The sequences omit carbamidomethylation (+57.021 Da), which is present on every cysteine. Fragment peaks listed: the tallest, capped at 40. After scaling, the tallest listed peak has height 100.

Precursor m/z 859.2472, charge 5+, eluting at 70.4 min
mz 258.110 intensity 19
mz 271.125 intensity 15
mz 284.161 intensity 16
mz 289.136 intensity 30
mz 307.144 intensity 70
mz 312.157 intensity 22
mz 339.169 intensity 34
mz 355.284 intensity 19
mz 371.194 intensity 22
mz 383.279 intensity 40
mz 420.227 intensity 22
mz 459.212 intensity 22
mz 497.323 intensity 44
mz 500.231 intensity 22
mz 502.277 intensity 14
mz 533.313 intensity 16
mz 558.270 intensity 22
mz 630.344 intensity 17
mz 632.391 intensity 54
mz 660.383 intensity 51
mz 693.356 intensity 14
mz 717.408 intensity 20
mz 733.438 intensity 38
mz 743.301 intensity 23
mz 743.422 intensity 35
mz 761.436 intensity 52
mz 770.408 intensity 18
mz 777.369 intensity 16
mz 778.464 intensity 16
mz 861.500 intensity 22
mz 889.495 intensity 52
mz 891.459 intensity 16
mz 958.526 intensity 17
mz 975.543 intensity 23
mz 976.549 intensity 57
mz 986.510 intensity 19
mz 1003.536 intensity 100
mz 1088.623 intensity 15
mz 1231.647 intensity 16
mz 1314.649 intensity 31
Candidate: LLRNYTQNIDTLEQVAGIQRIIQCHGSFATASCLICK
Assignment confidence: 90%
Modified residues: only the fixed ones | Chemical formula: C184H303N55O57S3 | Error: +7.7 ppm | Explained intensity: 68% | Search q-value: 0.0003 | Protein match: NAD-dependent protein deacetylase sirtuin-1 (SIRT1, Q96EB6) | Taxon: Homo sapiens | Precursor neutral mass: 4291.200 Da
Marked peaks: 258.110 EQ internal, 289.136 y2-H2O+, 307.144 y2+, 355.284 a3+, 371.194 LEQ internal, 383.279 b3+, 420.227 y3+, 459.212 DTLE internal, 497.323 b4+, 502.277 b8++, 533.313 y4+, 632.391 a5+, 660.383 b5+, 693.356 y5+, 733.438 a6+, 743.422 b6-H2O+, 761.436 b6+, 861.500 a7+, 889.495 b7+, 975.543 a8+, 986.510 b8-NH3+, 1003.536 b8+, 1231.647 b10+

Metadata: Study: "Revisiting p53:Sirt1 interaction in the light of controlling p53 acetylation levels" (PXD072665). Source organism: Homo sapiens. Sample conditions: material: recombinant Sirt1; treatment: DSBU cross-linking; extract: AspN and trypsin digest. The digestion used trypsin.